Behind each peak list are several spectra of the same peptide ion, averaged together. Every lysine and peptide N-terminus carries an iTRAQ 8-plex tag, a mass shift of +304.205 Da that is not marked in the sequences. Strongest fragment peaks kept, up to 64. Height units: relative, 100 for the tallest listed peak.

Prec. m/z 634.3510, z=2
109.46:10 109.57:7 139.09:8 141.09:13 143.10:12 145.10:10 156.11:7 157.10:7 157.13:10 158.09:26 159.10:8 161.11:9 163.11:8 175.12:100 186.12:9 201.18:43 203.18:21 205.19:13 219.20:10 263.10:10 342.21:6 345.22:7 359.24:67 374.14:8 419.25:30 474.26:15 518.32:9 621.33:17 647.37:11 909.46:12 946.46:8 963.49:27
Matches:
1. NVEFDALR: very strong, 99%
PTMs: only the fixed ones
Theoretical neutral mass: 1266.6875 Da
Stretches of unproven order: A6-L7
Ion assignments: {"158.09": "y1-NH3", "175.12": "y1", "263.10": "internal FD", "342.21": "y3-NH3", "359.24": "y3", "419.25": "b1", "474.26": "y4", "518.32": "b2", "621.33": "y5", "647.37": "b3", "909.46": "b5", "963.49": "b6-NH3"}

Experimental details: Taxonomy: Arabidopsis thaliana. The peptide ions were fragmented by HCD.